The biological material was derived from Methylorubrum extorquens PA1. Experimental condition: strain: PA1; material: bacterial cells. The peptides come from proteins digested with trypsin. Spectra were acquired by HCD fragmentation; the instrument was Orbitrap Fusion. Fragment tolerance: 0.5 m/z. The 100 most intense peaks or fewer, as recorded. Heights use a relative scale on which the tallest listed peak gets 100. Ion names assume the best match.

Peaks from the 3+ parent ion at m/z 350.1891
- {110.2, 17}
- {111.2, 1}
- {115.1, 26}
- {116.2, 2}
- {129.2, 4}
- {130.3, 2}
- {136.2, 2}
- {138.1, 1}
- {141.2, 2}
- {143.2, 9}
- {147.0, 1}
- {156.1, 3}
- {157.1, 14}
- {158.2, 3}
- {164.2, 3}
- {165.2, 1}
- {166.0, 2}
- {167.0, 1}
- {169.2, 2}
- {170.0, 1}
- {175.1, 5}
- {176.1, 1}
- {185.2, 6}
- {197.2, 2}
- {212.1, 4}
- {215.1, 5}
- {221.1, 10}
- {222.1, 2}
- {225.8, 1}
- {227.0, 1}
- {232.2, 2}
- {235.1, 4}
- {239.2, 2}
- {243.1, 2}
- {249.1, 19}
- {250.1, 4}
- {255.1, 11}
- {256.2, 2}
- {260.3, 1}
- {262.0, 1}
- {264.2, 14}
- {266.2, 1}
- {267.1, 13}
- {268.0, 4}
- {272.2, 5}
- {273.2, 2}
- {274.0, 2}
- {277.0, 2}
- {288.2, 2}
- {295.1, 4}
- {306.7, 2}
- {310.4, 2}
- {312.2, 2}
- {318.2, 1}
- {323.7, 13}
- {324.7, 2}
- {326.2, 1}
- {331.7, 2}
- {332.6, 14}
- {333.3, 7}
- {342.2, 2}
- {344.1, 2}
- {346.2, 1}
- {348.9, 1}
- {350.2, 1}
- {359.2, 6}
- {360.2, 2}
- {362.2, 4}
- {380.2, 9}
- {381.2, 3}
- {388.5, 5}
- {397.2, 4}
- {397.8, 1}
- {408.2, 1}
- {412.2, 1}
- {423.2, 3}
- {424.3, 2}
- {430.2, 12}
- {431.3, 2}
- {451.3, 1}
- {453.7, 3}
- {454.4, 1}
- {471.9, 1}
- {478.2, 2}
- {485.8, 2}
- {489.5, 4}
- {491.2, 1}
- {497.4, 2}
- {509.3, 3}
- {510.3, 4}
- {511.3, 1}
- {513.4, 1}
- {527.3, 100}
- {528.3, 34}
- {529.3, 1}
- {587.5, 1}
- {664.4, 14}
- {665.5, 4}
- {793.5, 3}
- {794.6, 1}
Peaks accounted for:
ion	m/z
y1 +R	175.1
y2 +P	272.2
y3 +S	359.2
y4 +A	430.2
y5 +P	527.3
y5^2	264.2
y6 +H	664.4
y6^2	332.6
y7 +E	793.5
y7^2	397.2
b2 +AA	143.2
y1-H2O	157.1
y6-H2O^2	323.7
b8-H2O^2	380.2
a2	115.1
y2-NH3 or y5-H2O^2	255.1
imm H	110.2
y3 isotope	360.2
y4 isotope	431.3
y5 isotope	528.3
y6 isotope	665.5
y7 isotope	794.6
Candidate sequences: {"AAIEHPASPR": "99%"}
PTMs: none
Formula: C45H73N15O14
Mass error: -0.6 ppm
Matched intensity: 60%
Protein: AAA family ATPase (BK022_25180, A0A1S1P0Q3)
Position in protein: 256-265